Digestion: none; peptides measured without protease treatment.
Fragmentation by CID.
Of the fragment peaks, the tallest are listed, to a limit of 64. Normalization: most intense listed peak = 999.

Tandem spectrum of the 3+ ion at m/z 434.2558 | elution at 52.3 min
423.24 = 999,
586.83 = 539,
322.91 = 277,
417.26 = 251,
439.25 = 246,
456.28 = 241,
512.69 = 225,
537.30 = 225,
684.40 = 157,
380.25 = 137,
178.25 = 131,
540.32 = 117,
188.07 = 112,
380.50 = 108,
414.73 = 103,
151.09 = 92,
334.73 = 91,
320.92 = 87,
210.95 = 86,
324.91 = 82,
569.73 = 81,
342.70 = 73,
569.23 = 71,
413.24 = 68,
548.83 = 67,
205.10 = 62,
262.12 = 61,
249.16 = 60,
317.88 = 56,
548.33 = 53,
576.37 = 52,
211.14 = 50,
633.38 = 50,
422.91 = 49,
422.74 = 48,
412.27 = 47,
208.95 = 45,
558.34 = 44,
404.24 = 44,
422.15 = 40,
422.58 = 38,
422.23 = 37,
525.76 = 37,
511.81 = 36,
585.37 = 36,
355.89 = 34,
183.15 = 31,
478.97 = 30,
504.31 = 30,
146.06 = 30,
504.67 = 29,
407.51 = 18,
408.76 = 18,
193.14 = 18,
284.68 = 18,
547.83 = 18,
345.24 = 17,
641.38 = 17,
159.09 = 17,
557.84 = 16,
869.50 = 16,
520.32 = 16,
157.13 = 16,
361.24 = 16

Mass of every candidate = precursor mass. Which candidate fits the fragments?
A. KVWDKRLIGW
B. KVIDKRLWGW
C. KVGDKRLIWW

KVIDKRLWGW, labeled B. b and y ions matched to peaks: 6 for A, 8 for B and 6 for C.

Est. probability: 99%
Assignments: y1 at 205.10 | y2 at 262.12 | y6^2+ at 423.24 | y8^2+ at 537.30 | y9^2+ at 586.83 | b4 at 456.28 | b8^2+ at 520.32 | b9^2+ at 548.83 | y6-17^2+ at 414.73 | b2-17 at 211.14 | b4-17 at 439.25 | b8-17^2+ at 511.81 | b9-17^2+ at 540.32 | W immonium at 159.09